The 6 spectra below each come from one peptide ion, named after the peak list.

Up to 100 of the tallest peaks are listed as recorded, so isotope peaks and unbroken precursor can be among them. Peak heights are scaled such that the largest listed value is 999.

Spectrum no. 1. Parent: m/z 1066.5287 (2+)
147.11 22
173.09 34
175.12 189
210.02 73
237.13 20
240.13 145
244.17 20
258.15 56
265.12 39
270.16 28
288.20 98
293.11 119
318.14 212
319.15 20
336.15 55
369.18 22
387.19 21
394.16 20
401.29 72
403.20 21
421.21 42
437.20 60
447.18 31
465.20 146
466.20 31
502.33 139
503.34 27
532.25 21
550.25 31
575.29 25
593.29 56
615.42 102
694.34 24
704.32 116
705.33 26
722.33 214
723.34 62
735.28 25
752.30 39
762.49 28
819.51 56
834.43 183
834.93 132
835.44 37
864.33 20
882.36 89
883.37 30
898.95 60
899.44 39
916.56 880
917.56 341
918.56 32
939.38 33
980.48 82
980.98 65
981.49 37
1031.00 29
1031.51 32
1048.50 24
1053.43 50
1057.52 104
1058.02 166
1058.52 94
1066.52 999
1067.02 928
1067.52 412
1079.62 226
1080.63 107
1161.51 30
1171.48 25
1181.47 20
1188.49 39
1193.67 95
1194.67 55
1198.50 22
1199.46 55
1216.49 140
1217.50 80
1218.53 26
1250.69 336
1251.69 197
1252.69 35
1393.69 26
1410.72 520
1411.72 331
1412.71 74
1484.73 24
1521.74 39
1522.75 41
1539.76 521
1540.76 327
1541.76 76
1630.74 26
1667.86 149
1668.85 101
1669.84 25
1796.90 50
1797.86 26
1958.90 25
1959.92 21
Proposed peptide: ATYEKEC(cam)GNYPGFLTILR (almost certain, 99%)
Observed mass: 2131.043 Da
Fragment assignments: precursor++ 1066.52; precursor++ M+1 1067.02; y8 916.56; y13 1539.76; y12 1410.72; precursor++ M+2 1067.52; y8 M+1 917.56; y11 1250.69; y12 M+1 1411.72; y13 M+1 1540.76; y9 1079.62; b6 722.33; b3-H2O 318.14; y11 M+1 1251.69; y1 175.12; y14++ 834.43; precursor-NH3++ 1058.02; y14 1667.86; b4 465.20; internal-EK-H2O 240.13; b10 1216.49; y4 502.33; y14++ M+1 834.93; internal-YE 293.11; b6-H2O 704.32; y9 M+1 1080.63; precursor-H2O++ 1057.52; y5 615.42; y14 M+1 1668.85; y2 288.20; y10 1193.67; precursor-NH3++ M+1 1058.52; b7 882.36; y16++ 980.48; b10 M+1 1217.50; y13 M+2 1541.76; y12 M+2 1412.71; y3 401.29; y16++ M+1 980.98; b6 M+1 723.34; a4 437.20; y15++ 898.95; internal-EK 258.15; y7 819.51; b5 593.29; b3 336.15; y10 M+1 1194.67; b10-NH3 1199.46; y15 1796.90; b9 1053.43; internal-YEK 421.21; y13-H2O M+1 1522.75; internal-TY 265.12; a10 1188.49; y13-H2O 1521.74; y16++ M+2 981.49; y14++ M+2 835.44; y11 M+2 1252.69; b2 173.09; b8 939.38; y8 M+2 918.56; y17++ M+1 1031.51; b4-H2O 447.18; internal-YEKE 550.25; b4 M+1 466.20; b7 M+1 883.37; y17++ 1031.00; y6 762.49; y4 M+1 503.34; b6-H2O M+1 705.33; y12-NH3 1393.69; y14 M+2 1669.84; b5-H2O 575.29; a6 694.34; internal-EKE-H2O 369.18; internal-YEK-H2O 403.20; internal-EKE 387.19; internal-TYE 394.16; internal-TY-CO 237.13; b3-H2O M+1 319.15

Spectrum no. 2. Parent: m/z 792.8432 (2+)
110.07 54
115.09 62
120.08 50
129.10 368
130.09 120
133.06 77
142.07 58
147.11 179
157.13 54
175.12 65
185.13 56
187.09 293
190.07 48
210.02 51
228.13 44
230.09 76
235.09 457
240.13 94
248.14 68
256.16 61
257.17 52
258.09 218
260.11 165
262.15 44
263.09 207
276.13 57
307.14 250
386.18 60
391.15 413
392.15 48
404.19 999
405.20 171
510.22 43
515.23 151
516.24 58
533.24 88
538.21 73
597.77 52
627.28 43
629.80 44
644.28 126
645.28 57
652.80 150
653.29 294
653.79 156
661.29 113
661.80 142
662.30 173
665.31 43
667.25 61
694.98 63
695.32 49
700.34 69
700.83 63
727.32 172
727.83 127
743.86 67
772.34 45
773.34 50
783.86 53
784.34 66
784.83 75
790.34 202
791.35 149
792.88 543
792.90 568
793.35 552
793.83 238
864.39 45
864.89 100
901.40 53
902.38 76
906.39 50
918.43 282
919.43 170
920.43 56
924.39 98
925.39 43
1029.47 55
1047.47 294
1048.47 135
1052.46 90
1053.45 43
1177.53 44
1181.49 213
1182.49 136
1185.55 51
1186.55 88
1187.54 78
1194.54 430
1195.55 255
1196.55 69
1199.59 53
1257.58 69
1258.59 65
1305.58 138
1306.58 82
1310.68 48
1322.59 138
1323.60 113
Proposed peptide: MMQFEKEQEPC(cam)K (almost certain, 99%)
Observed mass: 1583.672 Da
Fragment assignments: y3 404.19; a2 235.09; y9 1194.54; b3 391.15; y1-H2O 129.10; y10-NH3++ 653.29; y8 1047.47; y7 918.43; y9 M+1 1195.55; y2 307.14; internal-PC(cam) 258.09; b9 1181.49; b2 263.09; y6 790.34; y1 147.11; y10++ M+1 662.30; y11++ 727.32; y3 M+1 405.20; y7 M+1 919.43; internal-MQ 260.11; y10-NH3++ M+1 653.79; y4-H2O 515.23; y10-H2O++ 652.80; y6 M+1 791.35; y10++ 661.80; y10 1322.59; y10-NH3 1305.58; b9 M+1 1182.49; y8 M+1 1048.47; y11++ M+1 727.83; y1-NH3 130.09; y10 M+1 1323.60; y5 661.29; b7 924.39; b8 1052.46; y4 533.24; y10-NH3 M+1 1306.58; internal-PC(cam)-CO 230.09; b4 538.21; y9 M+2 1196.55; internal-QF-CO 248.14; b5 667.25; y3-H2O 386.18; y4-H2O M+1 516.24; internal-QF 276.13; y7 M+2 920.43; y8-H2O 1029.47; y7-NH3 901.40; y9++ 597.77; b7-H2O 906.39; immonium F 120.08; b3 M+1 392.15; b8 M+1 1053.45; a4 510.22; b7 M+1 925.39

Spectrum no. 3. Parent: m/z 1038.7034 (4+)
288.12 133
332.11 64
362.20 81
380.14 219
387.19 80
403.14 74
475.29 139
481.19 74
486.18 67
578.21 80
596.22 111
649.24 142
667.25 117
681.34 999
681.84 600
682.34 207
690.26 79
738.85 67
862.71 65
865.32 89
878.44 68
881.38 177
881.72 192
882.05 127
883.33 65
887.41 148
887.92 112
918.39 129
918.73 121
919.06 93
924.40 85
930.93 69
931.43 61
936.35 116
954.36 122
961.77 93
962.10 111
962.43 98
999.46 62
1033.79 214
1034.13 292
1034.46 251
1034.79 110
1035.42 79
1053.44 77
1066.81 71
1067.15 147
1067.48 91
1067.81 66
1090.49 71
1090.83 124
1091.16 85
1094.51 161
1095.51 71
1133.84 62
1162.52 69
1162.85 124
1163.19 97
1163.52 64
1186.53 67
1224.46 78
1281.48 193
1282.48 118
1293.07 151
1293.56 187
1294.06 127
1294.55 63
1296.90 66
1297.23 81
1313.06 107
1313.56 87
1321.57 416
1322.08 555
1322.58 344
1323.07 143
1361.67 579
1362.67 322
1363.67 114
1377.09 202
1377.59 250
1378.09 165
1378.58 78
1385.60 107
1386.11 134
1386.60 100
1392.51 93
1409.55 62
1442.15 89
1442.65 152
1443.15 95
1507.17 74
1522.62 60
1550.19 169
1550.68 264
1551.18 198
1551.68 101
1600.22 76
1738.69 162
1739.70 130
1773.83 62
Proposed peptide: TYDTDASEAVSEIQGPC(cam)SENHSPAEDPGLSEC(cam)KDISQK (almost certain, 99%)
Observed mass: 4150.784 Da
Fragment assignments: y12++ 681.34; y12++ M+1 681.84; y12 1361.67; y24++ M+1 1322.08; y24++ 1321.57; y24++ M+2 1322.58; y12 M+1 1362.67; y28+++ M+1 1034.13; y28++ M+1 1550.68; y28+++ M+2 1034.46; y25-NH3++ M+1 1377.59; b3 380.14; y28+++ 1033.79; y12++ M+2 682.34; y25-NH3++ 1377.09; y28++ M+2 1551.18; y24+++ M+1 881.72; y23++ M+1 1293.56; y24+++ 881.38; y28++ 1550.19; y25-NH3++ M+2 1378.09; y9 1094.51; y26++ M+1 1442.65; y23++ 1293.07; y16++ 887.41; y29+++ M+1 1067.15; y24++ M+3 1323.07; b6-H2O 649.24; y4 475.29; y25++ M+1 1386.11; internal-TDA 288.12; y23++ M+2 1294.06; y24+++ M+2 882.05; y30+++ M+1 1090.83; y32+++ M+1 1162.85; b9 954.36; b6 667.25; b9-H2O 936.35; y12 M+2 1363.67; y16++ M+1 887.92; y26+++ M+1 962.10; b5 596.22; y28+++ M+3 1034.79; y25++ 1385.60; y24-NH3++ 1313.06; y28++ M+3 1551.68; y25++ M+2 1386.60; y26+++ M+2 962.43; y32+++ M+2 1163.19; y26++ M+2 1443.15; y26+++ 961.77; y29+++ M+2 1067.48; b8-H2O 865.32; y26++ 1442.15; y24-NH3++ M+1 1313.56; y30+++ M+2 1091.16; y3 362.20; b5-H2O 578.21; internal-SEAV 387.19; b10-H2O 1035.42; y25-NH3++ M+3 1378.58; b10 1053.44; internal-DTDA 403.14; b4 481.19; y30+++ 1090.49; y29+++ 1066.81; y9 M+1 1095.51; y32+++ 1162.52; y17++ 930.93; y7 878.44; y13++ 738.85; y29+++ M+3 1067.81; b8 883.33; y32+++ M+3 1163.52; internal-DTD 332.11; y23++ M+3 1294.55; y18++ 999.46; y16 1773.83; y17++ M+1 931.43

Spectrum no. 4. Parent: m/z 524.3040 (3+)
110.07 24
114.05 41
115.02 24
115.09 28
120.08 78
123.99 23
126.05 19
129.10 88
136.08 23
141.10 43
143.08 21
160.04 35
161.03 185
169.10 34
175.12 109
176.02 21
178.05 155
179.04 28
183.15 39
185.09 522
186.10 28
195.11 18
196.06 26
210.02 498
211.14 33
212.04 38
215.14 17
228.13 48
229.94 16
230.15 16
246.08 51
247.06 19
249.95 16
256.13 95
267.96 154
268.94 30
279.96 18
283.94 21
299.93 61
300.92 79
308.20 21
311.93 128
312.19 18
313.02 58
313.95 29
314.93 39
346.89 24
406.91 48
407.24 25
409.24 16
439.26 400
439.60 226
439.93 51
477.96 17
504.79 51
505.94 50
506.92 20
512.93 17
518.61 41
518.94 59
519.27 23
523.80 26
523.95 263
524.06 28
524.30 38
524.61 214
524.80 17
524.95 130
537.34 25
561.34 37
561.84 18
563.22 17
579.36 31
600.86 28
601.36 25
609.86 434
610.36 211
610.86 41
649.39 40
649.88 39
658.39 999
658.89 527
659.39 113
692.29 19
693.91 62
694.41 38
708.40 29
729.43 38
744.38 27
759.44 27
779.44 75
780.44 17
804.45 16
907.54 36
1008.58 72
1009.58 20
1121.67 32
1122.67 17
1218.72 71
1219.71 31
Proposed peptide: (ac)-AAAPPLTKAEYLKR (almost certain, 99%)
Observed mass: 1569.890 Da
Fragment assignments: y11++ 658.39; y11++ M+1 658.89; b2 185.09; y10++ 609.86; y11+++ 439.26; y11+++ M+1 439.60; y10++ M+1 610.36; y11++ M+2 659.39; y1 175.12; b3 256.13; y6 779.44; y8 1008.58; y10 1218.72; y12++ 693.91; y11+++ M+2 439.93; y8++ 504.79; a3 228.13; internal-AP-CO 141.10; b1 114.05; y10++ M+2 610.86; y11-H2O++ 649.39; y11-H2O++ M+1 649.88; internal-PL-CO 183.15; y13++ 729.43; y12++ M+1 694.41; precursor+++ 524.30; y9++ 561.34; y7 907.54; internal-AP 169.10; internal-PL 211.14; y9 1121.67; y4 579.36; y10 M+1 1219.71; y5 708.40; y10-H2O++ 600.86; internal-AA-CO 115.09; b2 M+1 186.10; y10-H2O++ M+1 601.36; internal-PPLTK 537.34; immonium Y 136.08; internal-AA 143.08; internal-PPL 308.20; y8 M+1 1009.58; internal-PP 195.11; y9++ M+1 561.84; internal-PLT 312.19; internal-LT 215.14; y9 M+1 1122.67; y6 M+1 780.44; internal-PPLT 409.24; internal-TK 230.15

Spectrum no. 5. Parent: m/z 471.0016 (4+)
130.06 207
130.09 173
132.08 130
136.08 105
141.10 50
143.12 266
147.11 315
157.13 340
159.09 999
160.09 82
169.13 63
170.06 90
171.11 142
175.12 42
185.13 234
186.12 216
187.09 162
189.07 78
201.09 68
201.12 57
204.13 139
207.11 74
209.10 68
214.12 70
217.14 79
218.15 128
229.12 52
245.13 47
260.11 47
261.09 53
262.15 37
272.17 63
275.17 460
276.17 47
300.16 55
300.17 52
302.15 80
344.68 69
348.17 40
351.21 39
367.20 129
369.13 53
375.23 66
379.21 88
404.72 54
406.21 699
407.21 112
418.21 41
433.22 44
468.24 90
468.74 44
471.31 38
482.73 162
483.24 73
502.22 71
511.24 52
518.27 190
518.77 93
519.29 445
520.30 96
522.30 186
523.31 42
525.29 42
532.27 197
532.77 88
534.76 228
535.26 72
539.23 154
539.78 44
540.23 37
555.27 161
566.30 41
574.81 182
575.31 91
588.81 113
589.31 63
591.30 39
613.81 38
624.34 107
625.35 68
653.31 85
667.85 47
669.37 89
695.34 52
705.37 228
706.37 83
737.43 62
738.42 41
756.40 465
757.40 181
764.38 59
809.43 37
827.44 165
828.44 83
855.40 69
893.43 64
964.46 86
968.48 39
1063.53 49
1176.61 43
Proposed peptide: AVAHC(cam)PKAEVLWLMGAK (almost certain, 99%)
Observed mass: 1879.977 Da
Fragment assignments: immonium W 159.09; y4 406.21; y3 275.17; y5 519.29; y1 147.11; a2 143.12; y6 705.37; b10++ 532.27; y1-NH3 130.09; b9++ 482.73; b2 171.11; y2 218.15; b11++ 588.81; y4 M+1 407.21; y5 M+1 520.30; b4 379.21; b10++ M+1 532.77; b9 964.46; y6 M+1 706.37; immonium W M+1 160.09; internal-LMG 302.15; internal-LM-CO 217.14; internal-MG 189.07; b9++ M+1 483.24; y6-NH3++ 344.68; internal-AE 201.09; internal-AH 209.10; internal-LW-CO 272.17; b11++ M+1 589.31; b7 764.38; y2-NH3 201.12; internal-AEV 300.16; internal-AHC(cam) 369.13; internal-LW 300.17; internal-EV 229.12; b10 1063.53; internal-MGA 260.11; y3 M+1 276.17; internal-LM 245.13; b11 1176.61; b8++ 418.21; a4 351.21

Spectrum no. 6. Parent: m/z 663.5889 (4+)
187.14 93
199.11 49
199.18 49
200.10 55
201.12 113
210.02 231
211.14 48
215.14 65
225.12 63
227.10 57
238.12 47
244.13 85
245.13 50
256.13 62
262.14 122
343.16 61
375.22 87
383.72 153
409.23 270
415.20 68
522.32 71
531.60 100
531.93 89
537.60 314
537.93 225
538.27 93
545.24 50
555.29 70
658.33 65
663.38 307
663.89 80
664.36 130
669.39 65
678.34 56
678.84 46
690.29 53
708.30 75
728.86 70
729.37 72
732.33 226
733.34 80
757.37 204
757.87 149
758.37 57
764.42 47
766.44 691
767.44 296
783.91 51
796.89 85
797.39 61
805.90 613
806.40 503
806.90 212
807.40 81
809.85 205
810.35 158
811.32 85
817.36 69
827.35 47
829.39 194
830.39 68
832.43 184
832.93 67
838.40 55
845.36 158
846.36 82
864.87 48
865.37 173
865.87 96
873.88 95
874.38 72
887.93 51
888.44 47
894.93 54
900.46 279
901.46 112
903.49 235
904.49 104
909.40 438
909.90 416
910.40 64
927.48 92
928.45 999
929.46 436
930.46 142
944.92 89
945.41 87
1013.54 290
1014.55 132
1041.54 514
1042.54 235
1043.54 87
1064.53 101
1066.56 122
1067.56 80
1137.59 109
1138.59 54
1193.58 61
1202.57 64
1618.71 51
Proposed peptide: (ac)-SLSMRDPVIPGTSMAYHPFLPHR (almost certain, 99%)
Observed mass: 2650.326 Da
Fragment assignments: b8 928.45; y6 766.44; y14++ 805.90; b9 1041.54; y14++ M+1 806.40; b8 M+1 929.46; y14+++ 537.60; y6 M+1 767.44; a9 1013.54; a8 900.46; y3 409.23; y7 903.49; b9 M+1 1042.54; b6 732.33; y14+++ M+1 537.93; y14++ M+2 806.90; y13++ 757.37; b7 829.39; y6++ 383.72; y13++ M+1 757.87; b8 M+2 930.46; a9 M+1 1014.55; y8 1066.56; internal-LS 201.12; a8 M+1 901.46; y9 1137.59; y7 M+1 904.49; y14+++ M+2 538.27; b9 M+2 1043.54; y14-H2O++ 796.89; y14++ M+3 807.40; b6 M+1 733.34; y8 M+1 1067.56; y12++ M+1 729.37; y4 522.32; y12++ 728.86; b7++ 415.20; b7 M+1 830.39; y5 669.39; a2 215.14; b2-H2O 225.12; internal-PGT 256.13; internal-PGTS 343.16; y14-H2O++ M+1 797.39; y13++ M+2 758.37; y11++ 678.34; y9 M+1 1138.59; internal-PF 245.13; internal-PGTSMA 545.24; internal-IP 211.14; internal-PGT-H2O 238.12; y11++ M+1 678.84

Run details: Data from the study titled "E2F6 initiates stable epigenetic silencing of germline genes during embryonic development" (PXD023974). The sample material stems from Mus musculus. For these measurements the instrument was Q Exactive Plus.